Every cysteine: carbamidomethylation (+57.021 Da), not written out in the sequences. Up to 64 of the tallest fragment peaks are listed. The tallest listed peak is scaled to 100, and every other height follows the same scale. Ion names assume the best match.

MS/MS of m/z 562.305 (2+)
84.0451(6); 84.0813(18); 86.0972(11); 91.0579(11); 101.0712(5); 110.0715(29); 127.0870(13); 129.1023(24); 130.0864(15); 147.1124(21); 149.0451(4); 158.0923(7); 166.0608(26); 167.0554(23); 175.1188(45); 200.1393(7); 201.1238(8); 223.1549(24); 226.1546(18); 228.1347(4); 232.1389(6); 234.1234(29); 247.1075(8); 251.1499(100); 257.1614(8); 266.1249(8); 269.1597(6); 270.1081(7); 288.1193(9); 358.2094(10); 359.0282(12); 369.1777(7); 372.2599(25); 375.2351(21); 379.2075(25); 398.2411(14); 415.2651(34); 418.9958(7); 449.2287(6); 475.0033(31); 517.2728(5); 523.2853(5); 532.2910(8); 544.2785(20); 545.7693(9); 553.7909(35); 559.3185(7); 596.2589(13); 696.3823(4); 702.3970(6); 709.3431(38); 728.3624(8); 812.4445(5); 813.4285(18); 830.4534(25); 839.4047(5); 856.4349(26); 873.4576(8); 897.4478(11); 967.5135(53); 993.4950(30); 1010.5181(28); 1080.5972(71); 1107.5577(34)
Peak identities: y1 +K 147.1124, y3 +PK(carb) 415.2651, y7 873.4576, y8 +H 1010.5181, b2 +LH 251.1499, b3 +Q 379.2075, b5 +CG 596.2589, b6 +L 709.3431, y1-H2O 129.1023, y1-NH3 130.0864, y3-NH3 398.2411, y7-NH3 856.4349, y8-NH3 993.4950, a2 223.1549, precursor-NH3(2+) 553.7909, Q-NH3 immonium 84.0451, K-NH3 immonium 84.0813, L/I immonium 86.0972, Q immonium 101.0712, H immonium 110.0715
Best hit: LHQCGLPK(carb)K
Chance of being right: 90%
Formula: C48H82N16O13S; Calculated mass: 1122.5968 Da; Explained intensity: 43%; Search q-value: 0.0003; Stretches of unproven order: C4-G5, P7-K8

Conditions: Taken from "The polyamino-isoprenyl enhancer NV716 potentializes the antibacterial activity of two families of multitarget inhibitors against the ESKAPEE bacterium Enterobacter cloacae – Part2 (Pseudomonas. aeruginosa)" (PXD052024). Sample from Pseudomonas aeruginosa BWHPSA046. Lysate (1 mg/mL) incubated with CyC32yne 200 µM or DMSO overnight; click reaction with desthiobiotin-PEG3-azide; acetone precipitation; streptavidin enrichment; in-gel trypsin digestion; nanoLC-MS/MS on Q Exactive Plus (HCD). Digestion of the proteins employed trypsin. Spectra from Q Exactive Plus. Fragment m/z values are singly charged equivalents where a charge could be assigned, and as recorded otherwise.